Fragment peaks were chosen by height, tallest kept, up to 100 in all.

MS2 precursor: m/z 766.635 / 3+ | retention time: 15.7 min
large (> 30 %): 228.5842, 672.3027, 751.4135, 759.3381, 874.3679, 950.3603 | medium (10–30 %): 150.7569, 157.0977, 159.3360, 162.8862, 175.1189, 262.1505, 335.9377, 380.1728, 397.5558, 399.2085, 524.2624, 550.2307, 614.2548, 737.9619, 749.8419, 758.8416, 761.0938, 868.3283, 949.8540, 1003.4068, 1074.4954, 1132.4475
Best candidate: SPSQYSEEEEEEDSGSEHSR
Chance of being right: 99%
Modified residues: none | Formula: C90H132N26O45 | Matched intensity: 47% | Cleavages seen: 10 of 19 | Measured neutral mass: 2296.883 Da | Order taken from the database: S1-Q4, S6-E10, G15-E17
Peak annotations: {"157.0977": "a2", "175.1189": "y1", "262.1505": "y2", "380.1728": "y7(2+)", "399.2085": "y3", "672.3027": "y6", "759.3381": "y7", "868.3283": "y15(2+)", "874.3679": "y8", "949.8540": "y16(2+)", "950.3603": "y16(2+) iso1", "1003.4068": "y9", "1132.4475": "y10"}

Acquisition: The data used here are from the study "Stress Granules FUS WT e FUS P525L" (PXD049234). The sample was taken from Homo sapiens. Experimental condition: material: stress granule immunoprecipitate; genotype: FUS P525L; treatment: anti-GFP pull-down (GFP-G3BP1); stress: sodium arsenite 0.5 mM. The digesting enzyme was trypsin. Instrument: Orbitrap Exploris 480 (fragmentation by HCD).